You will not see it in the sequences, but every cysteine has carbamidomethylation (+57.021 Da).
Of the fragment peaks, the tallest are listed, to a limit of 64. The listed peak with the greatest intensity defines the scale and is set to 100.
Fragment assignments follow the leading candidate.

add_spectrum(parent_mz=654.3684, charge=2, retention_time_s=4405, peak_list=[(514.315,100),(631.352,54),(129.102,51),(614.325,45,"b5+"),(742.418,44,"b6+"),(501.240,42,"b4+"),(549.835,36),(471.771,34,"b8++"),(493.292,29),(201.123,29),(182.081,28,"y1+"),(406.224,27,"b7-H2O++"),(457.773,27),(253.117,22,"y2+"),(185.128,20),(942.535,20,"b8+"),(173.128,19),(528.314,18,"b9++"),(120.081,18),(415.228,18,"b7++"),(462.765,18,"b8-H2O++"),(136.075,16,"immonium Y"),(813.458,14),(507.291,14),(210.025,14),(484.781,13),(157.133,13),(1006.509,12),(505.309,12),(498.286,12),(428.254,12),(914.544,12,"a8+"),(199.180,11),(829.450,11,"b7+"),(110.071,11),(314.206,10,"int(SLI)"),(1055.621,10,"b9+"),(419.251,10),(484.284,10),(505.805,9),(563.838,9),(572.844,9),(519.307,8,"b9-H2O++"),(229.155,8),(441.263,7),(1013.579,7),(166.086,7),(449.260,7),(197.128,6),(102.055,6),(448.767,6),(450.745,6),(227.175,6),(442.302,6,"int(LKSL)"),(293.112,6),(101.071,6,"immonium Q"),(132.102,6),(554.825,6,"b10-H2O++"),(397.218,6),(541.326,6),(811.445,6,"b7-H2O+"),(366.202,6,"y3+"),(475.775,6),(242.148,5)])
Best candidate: RQTDLKSLIAY [99%]
Modifications: none | Calculated mass: 1306.7245 Da | Precursor error: -1.7 ppm | Protein match: NADH-ubiquinone oxidoreductase chain 4 (MT-ND4, P03905) | Residues: 278-288 | Order not fixed by the main ion series: R1-D4

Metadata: The origin of the sample is Homo sapiens. Sample conditions: material: prefrontal cortex, sarkosyl-insoluble filament extract; clinical group: FTLD-TDP type C; extract: sarkosyl-insoluble, chymotrypsin digest; fraction: 1. Peptides were produced with chymotrypsin as the protease. Mass spectrometer: Q Exactive Plus. Fragmentation method: HCD.